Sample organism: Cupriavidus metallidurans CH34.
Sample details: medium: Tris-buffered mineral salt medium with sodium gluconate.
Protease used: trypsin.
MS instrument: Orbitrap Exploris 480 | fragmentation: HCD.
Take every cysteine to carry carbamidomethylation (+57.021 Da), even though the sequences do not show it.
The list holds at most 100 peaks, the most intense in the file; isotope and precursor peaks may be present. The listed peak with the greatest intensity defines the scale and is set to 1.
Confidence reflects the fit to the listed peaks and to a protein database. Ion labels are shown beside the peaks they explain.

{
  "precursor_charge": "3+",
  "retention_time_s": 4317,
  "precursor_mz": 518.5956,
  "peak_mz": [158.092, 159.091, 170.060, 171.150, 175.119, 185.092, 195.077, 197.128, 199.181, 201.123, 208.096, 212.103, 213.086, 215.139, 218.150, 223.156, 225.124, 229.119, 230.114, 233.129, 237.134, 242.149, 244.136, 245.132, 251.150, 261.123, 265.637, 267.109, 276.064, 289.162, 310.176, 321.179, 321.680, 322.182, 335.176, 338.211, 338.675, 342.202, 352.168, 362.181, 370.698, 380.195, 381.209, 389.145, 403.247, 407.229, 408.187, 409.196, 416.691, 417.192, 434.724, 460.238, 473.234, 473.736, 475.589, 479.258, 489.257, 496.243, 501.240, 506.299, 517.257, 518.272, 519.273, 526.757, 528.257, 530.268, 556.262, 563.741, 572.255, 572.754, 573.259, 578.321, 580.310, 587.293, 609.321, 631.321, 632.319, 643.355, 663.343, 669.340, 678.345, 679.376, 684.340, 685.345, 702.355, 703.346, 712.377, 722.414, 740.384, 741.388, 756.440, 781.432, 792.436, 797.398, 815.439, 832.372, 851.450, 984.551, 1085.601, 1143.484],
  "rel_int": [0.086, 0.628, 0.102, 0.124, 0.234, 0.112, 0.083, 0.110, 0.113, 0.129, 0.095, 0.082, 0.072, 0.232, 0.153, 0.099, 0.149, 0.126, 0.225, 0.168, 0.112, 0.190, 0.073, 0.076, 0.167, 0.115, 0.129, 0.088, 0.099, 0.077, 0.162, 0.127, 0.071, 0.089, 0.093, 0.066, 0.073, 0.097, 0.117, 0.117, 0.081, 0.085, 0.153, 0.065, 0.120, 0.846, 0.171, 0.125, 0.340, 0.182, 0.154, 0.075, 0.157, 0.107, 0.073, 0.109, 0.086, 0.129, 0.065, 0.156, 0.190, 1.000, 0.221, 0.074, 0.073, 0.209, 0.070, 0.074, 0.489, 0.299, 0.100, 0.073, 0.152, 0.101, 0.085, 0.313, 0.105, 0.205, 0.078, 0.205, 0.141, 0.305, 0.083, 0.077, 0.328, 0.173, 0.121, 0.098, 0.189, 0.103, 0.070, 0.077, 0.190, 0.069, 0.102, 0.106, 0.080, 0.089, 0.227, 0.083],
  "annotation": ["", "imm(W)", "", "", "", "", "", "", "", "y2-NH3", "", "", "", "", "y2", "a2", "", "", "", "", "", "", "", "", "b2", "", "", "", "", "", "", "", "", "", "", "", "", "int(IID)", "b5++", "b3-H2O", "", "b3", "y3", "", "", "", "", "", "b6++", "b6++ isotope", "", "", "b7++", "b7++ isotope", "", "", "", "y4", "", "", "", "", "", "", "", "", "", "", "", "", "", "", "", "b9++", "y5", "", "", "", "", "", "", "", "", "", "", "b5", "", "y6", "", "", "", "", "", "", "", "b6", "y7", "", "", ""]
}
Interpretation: HLEHWEIIDYAK
Certainty: 99%
Other contenders: none close
Mods: none | Molecular formula: C73H104N18O20 | Calculated mass: 1552.7674 Da | Mass error: -1.6 ppm
Probable second peptide in the scan: LQTQTDLIHVPYK/3 at m/z 519.29, with b2 242.149, y2 310.176, y3 407.229, y4 506.299, y5 643.355, y6 756.440, y8 984.551, y9 1085.601